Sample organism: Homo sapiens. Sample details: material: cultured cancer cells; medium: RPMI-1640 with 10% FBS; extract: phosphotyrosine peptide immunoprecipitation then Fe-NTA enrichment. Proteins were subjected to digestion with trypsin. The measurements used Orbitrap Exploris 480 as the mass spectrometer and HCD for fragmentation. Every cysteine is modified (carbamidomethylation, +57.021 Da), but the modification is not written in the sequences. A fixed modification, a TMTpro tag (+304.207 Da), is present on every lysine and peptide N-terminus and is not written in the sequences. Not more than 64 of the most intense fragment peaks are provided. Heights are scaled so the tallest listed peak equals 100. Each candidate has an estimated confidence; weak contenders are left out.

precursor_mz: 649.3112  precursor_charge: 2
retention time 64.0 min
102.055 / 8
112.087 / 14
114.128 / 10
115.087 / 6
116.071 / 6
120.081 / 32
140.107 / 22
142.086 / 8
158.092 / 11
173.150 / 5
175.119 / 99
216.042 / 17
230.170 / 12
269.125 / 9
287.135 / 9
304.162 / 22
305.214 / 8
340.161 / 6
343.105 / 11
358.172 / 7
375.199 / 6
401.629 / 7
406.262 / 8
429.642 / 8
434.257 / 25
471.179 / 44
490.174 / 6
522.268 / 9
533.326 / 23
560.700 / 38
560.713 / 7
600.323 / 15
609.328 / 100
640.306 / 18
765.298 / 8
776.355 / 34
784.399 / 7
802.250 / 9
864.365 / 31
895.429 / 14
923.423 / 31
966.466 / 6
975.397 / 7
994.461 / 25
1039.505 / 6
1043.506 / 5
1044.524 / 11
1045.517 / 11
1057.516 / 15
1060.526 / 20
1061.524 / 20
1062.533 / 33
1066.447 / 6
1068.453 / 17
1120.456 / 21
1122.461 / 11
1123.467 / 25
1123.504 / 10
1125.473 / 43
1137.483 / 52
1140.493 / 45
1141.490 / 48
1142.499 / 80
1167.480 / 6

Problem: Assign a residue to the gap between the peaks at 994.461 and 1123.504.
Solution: The match is glutamate (E): gap 129.043, residue mass 129.043.

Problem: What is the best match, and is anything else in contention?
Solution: EVY(+79.97)FAER 99%

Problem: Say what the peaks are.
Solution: {"175.119": "y1", "304.162": "y2", "375.199": "y3", "522.268": "y4", "765.298": "y5", "864.365": "y6", "434.257": "b1", "533.326": "b2", "776.355": "b3", "923.423": "b4", "994.461": "b5", "1123.504": "b6", "158.092": "y1-17", "287.135": "y2-17", "358.172": "y3-17", "406.262": "a1", "895.429": "a4", "966.466": "a5", "600.323": "precursor-98(2+)", "640.306": "precursor-18(2+)", "490.174": "int VY(+79.97)F", "102.055": "imm(E)", "112.087": "imm(R-17)", "120.081": "imm(F)", "216.042": "imm(Y(ph))", "305.214": "whole tag"}

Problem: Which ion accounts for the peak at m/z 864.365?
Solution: The ion y6 gives the peak at m/z 864.365; it corresponds to the last 6 residues (VYFAER), charge 1+.